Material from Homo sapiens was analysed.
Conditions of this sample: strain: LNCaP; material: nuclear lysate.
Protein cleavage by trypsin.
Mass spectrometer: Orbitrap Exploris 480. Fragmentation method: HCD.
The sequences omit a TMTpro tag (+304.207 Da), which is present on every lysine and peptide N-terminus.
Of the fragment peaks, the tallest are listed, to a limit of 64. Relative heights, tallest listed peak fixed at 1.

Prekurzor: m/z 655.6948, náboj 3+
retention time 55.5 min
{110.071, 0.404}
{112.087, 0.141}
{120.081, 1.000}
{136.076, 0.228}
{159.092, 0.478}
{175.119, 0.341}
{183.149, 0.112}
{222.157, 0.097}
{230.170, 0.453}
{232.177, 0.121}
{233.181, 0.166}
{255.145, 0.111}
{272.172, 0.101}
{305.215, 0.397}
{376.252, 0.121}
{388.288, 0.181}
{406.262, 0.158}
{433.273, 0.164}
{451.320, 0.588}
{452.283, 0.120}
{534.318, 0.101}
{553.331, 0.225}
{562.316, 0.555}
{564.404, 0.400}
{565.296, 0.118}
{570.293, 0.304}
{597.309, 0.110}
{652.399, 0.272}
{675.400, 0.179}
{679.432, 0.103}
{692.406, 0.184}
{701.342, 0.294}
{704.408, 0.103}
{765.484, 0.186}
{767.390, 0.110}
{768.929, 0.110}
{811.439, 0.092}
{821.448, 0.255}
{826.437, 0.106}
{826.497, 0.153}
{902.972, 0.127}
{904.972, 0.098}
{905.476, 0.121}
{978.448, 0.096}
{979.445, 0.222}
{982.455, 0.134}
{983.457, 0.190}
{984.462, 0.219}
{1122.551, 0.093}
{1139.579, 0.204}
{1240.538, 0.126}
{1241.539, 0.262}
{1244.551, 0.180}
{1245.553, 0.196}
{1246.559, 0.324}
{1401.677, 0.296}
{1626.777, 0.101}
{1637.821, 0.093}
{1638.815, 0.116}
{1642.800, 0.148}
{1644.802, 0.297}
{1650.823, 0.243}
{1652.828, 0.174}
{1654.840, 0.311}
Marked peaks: 451.32 is y1, 564.40 is y2, 679.43 is y3, 826.50 is y4, 406.26 is b1, 553.33 is b2, 1139.58 is b6, 570.29 is b6++, 1401.68 is b8, 701.34 is b8++, 692.41 is b3-NH3, 821.45 is b4-NH3, 1122.55 is b6-NH3, 112.09 is Imm-R-NH3, 120.08 is Imm-F, 159.09 is Imm-W, 305.22 is cleaved tag
Interpretation: TFREWDFDLK
ID confidence: high
Mods: only the fixed ones
Molecular formula: C80[13C]14H139N17[15N]4O24
Calculated mass: 1964.0653 Da
Explained intensity: 38%
Bond coverage: 6 of 9
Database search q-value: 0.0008
Protein match: Translation machinery-associated protein 16 (TMA16, Q96EY4)